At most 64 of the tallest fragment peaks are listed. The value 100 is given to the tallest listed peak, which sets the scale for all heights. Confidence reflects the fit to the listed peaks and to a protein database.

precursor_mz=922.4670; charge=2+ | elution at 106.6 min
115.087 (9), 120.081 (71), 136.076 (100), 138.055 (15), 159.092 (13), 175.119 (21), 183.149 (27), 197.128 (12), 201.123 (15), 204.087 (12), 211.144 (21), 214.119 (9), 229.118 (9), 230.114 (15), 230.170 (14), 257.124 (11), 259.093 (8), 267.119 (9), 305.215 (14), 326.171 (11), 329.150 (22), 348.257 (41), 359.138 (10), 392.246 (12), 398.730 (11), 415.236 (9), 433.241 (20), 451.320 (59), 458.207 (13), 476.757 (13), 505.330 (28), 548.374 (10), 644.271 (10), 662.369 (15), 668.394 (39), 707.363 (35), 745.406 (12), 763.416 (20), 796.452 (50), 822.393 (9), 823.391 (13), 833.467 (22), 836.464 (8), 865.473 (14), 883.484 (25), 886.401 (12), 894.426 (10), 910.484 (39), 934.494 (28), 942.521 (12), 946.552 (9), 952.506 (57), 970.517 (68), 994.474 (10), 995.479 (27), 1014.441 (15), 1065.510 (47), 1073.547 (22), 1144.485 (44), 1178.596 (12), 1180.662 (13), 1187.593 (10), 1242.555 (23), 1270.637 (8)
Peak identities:
329.15 y2
392.25 b1
505.33 b2
668.39 b3
796.45 b4
883.48 b5
970.52 b6
1180.66 b8
865.47 b5-H2O
952.51 b6-H2O
942.52 a6
415.24 int. PLFG
120.08 immonium F
136.08 immonium Y
305.22 whole tag
Potential peptides:
#1 [TMTpro]-SLYQSSPLFGMYF [about even]
#2 [TMTpro]-SIYQSSPLFGMYF [about even]
These differ only by I and L, which have the same mass.
Measured neutral mass: 1842.919 Da

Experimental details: organism=Rattus norvegicus. Peptides were generated by digestion with trypsin. Analysis was carried out on Q Exactive HF.